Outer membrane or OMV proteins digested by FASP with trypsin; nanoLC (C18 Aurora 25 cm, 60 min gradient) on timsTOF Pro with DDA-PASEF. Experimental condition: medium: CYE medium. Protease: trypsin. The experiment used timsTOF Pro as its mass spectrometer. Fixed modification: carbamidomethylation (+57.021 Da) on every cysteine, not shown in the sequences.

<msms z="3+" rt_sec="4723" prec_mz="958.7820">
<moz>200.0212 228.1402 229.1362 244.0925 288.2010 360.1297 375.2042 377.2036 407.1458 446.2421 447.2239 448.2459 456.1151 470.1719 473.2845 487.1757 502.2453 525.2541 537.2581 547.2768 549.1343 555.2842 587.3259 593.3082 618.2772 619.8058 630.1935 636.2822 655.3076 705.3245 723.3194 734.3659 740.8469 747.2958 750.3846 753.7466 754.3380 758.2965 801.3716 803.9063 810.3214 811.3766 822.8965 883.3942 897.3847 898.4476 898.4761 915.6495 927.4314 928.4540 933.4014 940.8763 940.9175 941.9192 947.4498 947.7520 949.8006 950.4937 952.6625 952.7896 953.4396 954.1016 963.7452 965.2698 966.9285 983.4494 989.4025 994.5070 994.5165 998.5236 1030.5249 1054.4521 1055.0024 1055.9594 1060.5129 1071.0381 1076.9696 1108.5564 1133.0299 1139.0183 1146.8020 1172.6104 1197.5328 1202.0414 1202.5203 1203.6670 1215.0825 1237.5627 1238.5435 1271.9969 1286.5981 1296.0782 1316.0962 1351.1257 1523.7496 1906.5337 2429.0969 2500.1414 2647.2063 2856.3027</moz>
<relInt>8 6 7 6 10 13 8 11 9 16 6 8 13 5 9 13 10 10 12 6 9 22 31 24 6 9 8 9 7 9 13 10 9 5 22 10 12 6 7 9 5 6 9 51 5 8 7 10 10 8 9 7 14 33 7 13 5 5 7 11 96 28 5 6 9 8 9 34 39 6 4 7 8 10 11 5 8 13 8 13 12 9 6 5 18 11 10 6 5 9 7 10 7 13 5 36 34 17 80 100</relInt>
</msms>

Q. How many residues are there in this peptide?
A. Residue count: 23.

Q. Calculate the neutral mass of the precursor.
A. By the relation M = (m/z − 1.00728) × 3, M is 2873.324 Da.

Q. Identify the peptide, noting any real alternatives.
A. NIFAFEMQHLYQDENPFYNANLR - almost certain

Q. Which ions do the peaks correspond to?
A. y21 at 2647.21, y19 at 2429.10, y8 at 994.51, y5 at 587.33, b5 at 593.31, y6 at 750.38, y20 at 2500.14, b4 at 446.24, b15++ at 940.92, internal QDEN at 487.18, y9 at 1108.56, precursor-H2O+++ at 952.79, y2 at 288.20, b6-NH3 at 705.32, y4 at 473.28, y12++ at 740.85, b3 at 375.20, y15++ at 947.45